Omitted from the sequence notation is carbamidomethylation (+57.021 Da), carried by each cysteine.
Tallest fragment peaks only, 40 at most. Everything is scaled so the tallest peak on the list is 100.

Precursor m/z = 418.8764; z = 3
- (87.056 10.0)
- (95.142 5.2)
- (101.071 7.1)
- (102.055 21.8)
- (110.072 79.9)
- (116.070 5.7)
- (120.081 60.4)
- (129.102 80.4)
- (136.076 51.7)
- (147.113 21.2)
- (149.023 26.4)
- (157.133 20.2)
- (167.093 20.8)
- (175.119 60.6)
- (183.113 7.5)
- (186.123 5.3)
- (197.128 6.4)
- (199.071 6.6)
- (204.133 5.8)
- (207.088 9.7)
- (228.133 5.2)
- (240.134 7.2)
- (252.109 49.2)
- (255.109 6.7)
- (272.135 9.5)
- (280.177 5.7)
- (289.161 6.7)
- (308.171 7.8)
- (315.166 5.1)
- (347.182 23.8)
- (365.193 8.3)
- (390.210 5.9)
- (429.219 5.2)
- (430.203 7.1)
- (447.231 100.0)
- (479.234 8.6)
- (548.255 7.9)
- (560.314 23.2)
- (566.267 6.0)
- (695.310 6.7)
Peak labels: y1 at 175.119, y2 at 289.161, y3 at 390.210, y4 at 447.231, y5 at 560.314, b2 at 252.109, b3 at 365.193, b5 at 479.234, b6 at 566.267, b7 at 695.310, y2-NH3 at 272.135, y4-H2O at 429.219, y4-NH3 at 430.203, b3-H2O at 347.182, b6-H2O at 548.255, int. NL at 228.133, int. LGGS at 315.166, immonium N at 87.056, immonium E at 102.055, immonium H at 110.072
Ranking:
1) HNLGGSEIGTNR | 0.99
Elemental formula: C50H83N19O19; Precursor error: -3.1 ppm; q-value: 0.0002; Protein match: ATP-dependent 6-phosphofructokinase subunit alpha (PFK1, P16861); Location: 654-665; Species: Saccharomyces cerevisiae; Observed mass: 1253.607 Da

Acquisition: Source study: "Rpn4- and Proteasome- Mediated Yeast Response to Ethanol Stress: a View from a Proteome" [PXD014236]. Sample from Saccharomyces cerevisiae. The sample: medium: YPD. Proteins were digested with trypsin. The instrument used was Q Exactive HF.